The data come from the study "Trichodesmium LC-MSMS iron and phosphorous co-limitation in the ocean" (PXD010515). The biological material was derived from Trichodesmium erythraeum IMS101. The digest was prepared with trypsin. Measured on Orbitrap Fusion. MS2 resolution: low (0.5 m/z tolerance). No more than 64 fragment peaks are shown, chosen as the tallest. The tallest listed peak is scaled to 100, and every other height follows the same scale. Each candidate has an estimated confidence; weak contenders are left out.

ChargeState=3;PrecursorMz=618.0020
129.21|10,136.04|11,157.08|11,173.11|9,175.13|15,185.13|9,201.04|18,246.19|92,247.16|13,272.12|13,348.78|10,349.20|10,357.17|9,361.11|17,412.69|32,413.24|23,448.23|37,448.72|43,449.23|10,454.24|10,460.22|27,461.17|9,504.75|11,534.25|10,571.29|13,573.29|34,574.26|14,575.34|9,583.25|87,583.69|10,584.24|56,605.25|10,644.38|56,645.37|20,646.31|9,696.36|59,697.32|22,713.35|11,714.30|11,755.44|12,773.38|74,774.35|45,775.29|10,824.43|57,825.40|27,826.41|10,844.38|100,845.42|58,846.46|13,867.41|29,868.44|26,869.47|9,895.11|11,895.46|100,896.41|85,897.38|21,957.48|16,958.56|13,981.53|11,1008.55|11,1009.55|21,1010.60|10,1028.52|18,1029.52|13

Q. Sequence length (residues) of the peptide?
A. The peptide is 17 residues long.

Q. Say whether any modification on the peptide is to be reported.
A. No modification to report.

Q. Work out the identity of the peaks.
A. 175.13 y1 +R, 246.19 y2 +A, 361.11 y3 +D, 460.22 y4 +V, 573.29 y5 +L, 644.38 y6 +A, 773.38 y7 +E, 844.38 y8 +A, 957.48 y9 +L, 1028.52 y10 +A, 454.24 b4, 583.25 b5 +E, 696.36 b6 +I, 348.78 b6 2+, 824.43 b7 +Q, 412.69 b7 2+, 895.46 b8 +A, 448.72 b8 2+, 1008.55 b9 +L, 504.75 b9 2+, 157.08 y1-H2O, 755.44 y7-H2O, 461.17 y4 iso1, 574.26 y5 iso1, 645.37 y6 iso1, 697.32 b6 iso1, 774.35 y7 iso1, 825.40 b7 iso1, 845.42 y8 iso1, 1029.52 y10 iso1

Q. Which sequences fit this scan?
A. RPEAEIQALAEALVDAR, probability 0.99

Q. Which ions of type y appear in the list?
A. y1, y2, y3, y4, y5, y6, y7, y8, y9 and y10.